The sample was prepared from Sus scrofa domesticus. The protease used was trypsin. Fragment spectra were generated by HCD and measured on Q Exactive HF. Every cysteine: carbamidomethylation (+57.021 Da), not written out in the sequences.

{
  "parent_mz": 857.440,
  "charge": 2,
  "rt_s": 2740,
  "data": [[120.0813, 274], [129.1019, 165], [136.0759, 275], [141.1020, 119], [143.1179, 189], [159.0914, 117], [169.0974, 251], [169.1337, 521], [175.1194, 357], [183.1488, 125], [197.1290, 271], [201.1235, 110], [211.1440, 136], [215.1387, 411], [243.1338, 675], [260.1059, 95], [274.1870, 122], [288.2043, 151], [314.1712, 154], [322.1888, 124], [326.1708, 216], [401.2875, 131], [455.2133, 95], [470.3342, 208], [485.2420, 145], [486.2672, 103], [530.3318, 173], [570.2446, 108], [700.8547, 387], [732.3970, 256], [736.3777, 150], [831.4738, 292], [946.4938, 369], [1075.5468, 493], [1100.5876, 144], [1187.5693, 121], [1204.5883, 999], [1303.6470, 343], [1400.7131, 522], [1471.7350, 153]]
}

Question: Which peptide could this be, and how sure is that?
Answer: LEAPVEEDVW[Oxidation]EILR
Probability correct: 90%

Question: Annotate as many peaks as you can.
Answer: 175.1194: y1, 288.2043: y2, 401.2875: y3, 530.3318: y4, 732.3970: y5, 831.4738: y6, 946.4938: y7, 1075.5468: y8, 1204.5883: y9, 1303.6470: y10, 1400.7131: y11, 700.8547: y11²⁺, 1471.7350: y12, 736.3777: y12²⁺, 243.1338: b2, 314.1712: b3, 1187.5693: y9-NH3, 215.1387: a2, 141.1020: internal AP-CO, 169.0974: internal AP, 169.1337: internal PV-CO, 197.1290: internal PV, 326.1708: internal PVE, 455.2133: internal PVEE, 570.2446: internal PVEED, 159.0914: immonium W

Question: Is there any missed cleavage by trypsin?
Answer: No missed cleavages.